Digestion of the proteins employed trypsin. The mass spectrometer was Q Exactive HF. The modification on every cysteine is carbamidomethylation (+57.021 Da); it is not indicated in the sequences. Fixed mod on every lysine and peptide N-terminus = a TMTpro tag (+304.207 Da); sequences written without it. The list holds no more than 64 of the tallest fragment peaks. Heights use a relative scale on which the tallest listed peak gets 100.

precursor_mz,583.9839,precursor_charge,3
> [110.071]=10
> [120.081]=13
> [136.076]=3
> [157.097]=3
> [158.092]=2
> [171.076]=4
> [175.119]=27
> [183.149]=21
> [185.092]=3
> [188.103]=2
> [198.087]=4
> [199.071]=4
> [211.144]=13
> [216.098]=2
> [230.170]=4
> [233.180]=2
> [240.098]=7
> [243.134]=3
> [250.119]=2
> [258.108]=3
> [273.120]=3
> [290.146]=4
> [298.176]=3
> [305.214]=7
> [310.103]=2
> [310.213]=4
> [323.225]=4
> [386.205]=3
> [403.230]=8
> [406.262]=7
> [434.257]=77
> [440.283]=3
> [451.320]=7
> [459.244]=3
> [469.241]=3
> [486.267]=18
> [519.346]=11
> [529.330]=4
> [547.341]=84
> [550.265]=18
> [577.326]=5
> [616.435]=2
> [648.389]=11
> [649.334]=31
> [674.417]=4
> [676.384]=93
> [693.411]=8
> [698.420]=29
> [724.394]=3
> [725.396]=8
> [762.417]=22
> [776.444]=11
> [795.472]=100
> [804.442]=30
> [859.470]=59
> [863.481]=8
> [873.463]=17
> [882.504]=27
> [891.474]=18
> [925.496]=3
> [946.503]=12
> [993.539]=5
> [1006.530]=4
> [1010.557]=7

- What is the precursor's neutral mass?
  1748.930 Da = 3 × (m/z − 1.00728).

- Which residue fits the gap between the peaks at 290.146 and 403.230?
  With a residue mass of 113.084, leucine or isoleucine (L/I) matches the gap of 113.084.

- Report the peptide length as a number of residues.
  It contains 12 residues.

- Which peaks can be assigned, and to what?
  175.12 [y1] | 290.15 [y2] | 403.23 [y3] | 550.27 [y4] | 649.33 [y5] | 762.42 [y6] | 859.47 [y7] | 946.50 [y8] | 434.26 [b1] | 547.34 [b2] | 676.38 [b3] | 804.44 [b4] | 891.47 [b5] | 158.09 [y1-NH3] | 273.12 [y2-NH3] | 386.21 [y3-NH3] | 486.27 [y4-CH4SO] | 698.42 [y6-CH4SO] | 795.47 [y7-CH4SO] | 882.50 [y8-CH4SO] | 1010.56 [y9-CH4SO] | 529.33 [b2-H2O] | 873.46 [b5-H2O] | 406.26 [a1] | 519.35 [a2] | 648.39 [a3] | 776.44 [a4] | 863.48 [a5] | 157.10 [int. SP-CO] | 183.15 [int. PL-CO] | 185.09 [int. SP] | 188.10 [int. QS-CO] | 198.09 [int. QS-H2O] | 211.14 [int. PL] | 216.10 [int. QS] | 240.10 [int. EQ-H2O] | 243.13 [int. IE] | 258.11 [int. EQ] | 298.18 [int. SPL] | 310.21 [int. PLV] | 305.21 [tag ion]

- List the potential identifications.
  * EIEQSPLVM(ox)LDR 0.99

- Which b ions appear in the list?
  b1, b2, b3, b4 and b5.